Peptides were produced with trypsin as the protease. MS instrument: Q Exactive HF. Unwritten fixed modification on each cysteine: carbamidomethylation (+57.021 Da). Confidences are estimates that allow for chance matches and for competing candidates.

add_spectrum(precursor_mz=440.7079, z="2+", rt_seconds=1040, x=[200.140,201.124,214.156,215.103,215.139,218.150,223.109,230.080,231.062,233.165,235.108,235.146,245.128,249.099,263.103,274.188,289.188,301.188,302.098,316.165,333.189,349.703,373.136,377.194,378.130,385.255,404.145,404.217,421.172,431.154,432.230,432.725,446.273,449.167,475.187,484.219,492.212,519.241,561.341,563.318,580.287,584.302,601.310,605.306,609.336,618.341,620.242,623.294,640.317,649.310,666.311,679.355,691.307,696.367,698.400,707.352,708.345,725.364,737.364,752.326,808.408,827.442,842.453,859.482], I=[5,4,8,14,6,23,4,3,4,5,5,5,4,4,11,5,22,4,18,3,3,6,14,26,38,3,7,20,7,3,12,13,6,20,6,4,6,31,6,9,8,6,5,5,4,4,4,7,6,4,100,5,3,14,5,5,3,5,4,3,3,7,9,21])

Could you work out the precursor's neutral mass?
Mass (neutral) 879.401 Da, computed as (m/z − 1.00728) × 2.

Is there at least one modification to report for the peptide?
None.

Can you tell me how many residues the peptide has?
8 residues.

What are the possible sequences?
DVFDDAAK - very strong, 99%

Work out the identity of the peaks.
y6 = 666.311; FDD internal = 378.130; y5 = 519.241; y2 = 218.150; y3 = 289.188; y4 = 404.217; FDDA internal = 449.167; DDA internal = 302.098; b2 = 215.103; DDAA internal = 373.136; y2-H2O = 200.140; y2-NH3 = 201.124

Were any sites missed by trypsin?
The peptide contains none.

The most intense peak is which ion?
The signal at m/z 666.311 corresponds to y6, namely the last 6 residues (FDDAAK), charge 1+.